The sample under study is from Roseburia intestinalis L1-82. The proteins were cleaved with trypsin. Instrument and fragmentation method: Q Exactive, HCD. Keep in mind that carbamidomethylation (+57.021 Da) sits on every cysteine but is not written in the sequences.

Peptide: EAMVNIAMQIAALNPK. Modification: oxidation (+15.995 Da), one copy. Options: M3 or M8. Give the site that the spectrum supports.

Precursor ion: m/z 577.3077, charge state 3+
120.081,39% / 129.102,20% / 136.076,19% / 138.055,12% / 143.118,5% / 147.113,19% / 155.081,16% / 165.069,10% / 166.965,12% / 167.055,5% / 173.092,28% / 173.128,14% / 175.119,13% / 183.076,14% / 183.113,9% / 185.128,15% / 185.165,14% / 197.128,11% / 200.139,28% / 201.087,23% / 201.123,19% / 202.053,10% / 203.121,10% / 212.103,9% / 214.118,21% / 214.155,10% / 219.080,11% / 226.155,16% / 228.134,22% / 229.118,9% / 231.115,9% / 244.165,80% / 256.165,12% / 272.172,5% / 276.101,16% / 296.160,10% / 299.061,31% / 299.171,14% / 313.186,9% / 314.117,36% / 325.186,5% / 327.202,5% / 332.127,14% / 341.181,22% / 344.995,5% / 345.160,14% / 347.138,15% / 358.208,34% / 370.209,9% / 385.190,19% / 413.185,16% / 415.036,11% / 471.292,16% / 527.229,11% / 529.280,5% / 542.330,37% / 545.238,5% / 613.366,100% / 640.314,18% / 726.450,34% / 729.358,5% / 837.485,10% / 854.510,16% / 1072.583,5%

With the modification at M8, the peptide reads EAMVNIAM(+15.99)QIAALNPK. What is seen for b(3) at 332.127, b(7) at 729.358 and y(10) at 1072.583 fits M8 and does not fit M3.

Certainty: near certain
Fragment assignments: y(1) at 147.11; y(2) at 244.17; y(3) at 358.21; y(4) at 471.29; y(5) at 542.33; y(6) at 613.37; y(7) at 726.45; y(8) at 854.51; y(10) at 1072.58; b(2) at 201.09; b(3) at 332.13; b(5) at 545.24; b(7) at 729.36; y(1)-H2O at 129.10; y(2)-H2O at 226.16; y(3)-NH3 at 341.18; y(8)-NH3 at 837.49; b(2)-H2O at 183.08; b(3)-H2O at 314.12; b(4)-H2O at 413.19; b(5)-H2O at 527.23; b(6)-H2O at 640.31; a(2) at 173.09; int. IA at 185.13; int. NI-CO at 200.14; int. MV-CO at 203.12; int. NP at 212.10; int. VN at 214.12; int. AM(+15.99) at 219.08; int. NI at 228.13; int. MV at 231.12; int. IAA at 256.17; int. M(+15.99)Q at 276.10; int. NIA at 299.17; int. QIA at 313.19; int. LNP at 325.19; int. VNI at 327.20; int. MVN at 345.16; int. AM(+15.99)Q at 347.14; int. AALN at 370.21